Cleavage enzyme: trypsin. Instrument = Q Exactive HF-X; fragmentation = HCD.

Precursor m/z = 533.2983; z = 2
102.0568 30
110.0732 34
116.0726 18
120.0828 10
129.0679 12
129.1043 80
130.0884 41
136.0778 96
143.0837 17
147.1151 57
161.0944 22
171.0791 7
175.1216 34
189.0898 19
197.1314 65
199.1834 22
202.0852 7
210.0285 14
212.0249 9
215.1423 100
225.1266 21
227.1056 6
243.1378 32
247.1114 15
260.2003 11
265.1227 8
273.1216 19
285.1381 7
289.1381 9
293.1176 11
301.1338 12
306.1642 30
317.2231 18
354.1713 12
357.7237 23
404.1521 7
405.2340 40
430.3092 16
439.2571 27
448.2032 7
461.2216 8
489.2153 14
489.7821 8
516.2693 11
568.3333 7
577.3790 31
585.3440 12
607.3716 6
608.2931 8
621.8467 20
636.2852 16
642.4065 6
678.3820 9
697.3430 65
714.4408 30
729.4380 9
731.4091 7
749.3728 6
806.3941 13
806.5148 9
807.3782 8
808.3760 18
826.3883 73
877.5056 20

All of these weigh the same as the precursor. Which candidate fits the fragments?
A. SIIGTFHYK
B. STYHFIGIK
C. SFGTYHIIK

B

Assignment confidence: almost certain, 99%
Fragment ions: 110.0732 (imm. H); 120.0828 (imm. F); 129.1043 (y1-H2O); 130.0884 (y1-NH3); 136.0778 (imm. Y); 147.1151 (y1); 161.0944 (a2); 171.0791 (b2-H2O); 189.0898 (b2); 260.2003 (y2); 317.2231 (y3); 357.7237 (y6 2+); 430.3092 (y4); 439.2571 (y7 2+); 448.2032 (internal YHF); 461.2216 (a4); 489.2153 (b4); 489.7821 (y8 2+); 577.3790 (y5); 608.2931 (a5); 636.2852 (b5); 714.4408 (y6); 749.3728 (b6); 806.3941 (b7); 877.5056 (y7)